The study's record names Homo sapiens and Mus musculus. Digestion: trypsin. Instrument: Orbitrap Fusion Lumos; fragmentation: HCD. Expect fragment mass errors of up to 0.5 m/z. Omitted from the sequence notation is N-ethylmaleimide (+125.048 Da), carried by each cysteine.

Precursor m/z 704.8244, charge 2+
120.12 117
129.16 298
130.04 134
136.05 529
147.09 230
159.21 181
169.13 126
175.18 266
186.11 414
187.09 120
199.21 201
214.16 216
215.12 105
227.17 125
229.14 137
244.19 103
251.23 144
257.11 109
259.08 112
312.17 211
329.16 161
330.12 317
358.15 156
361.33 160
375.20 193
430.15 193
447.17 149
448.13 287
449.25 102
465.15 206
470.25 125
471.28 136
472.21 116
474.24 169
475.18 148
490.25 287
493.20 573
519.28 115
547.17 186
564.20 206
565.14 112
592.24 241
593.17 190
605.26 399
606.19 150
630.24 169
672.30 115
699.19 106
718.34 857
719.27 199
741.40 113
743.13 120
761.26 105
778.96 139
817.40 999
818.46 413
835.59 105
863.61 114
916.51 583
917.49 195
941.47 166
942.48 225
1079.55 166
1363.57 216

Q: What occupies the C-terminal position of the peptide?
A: The residue is arginine (R).

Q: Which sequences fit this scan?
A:
- CTYVVLDEADR: confident, 99%

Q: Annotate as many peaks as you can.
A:
136.05: Y immonium
175.18: y1
312.17: b2-H2O
330.12: b2
361.33: y3
465.15: a3
490.25: y4
493.20: b3
564.20: a4
592.24: b4
605.26: y5
606.19: y5 isotope
718.34: y6
719.27: y6 isotope
817.40: y7
818.46: y7 isotope
916.51: y8
917.49: y8 isotope
1079.55: y9

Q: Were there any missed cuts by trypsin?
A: No missed cleavages.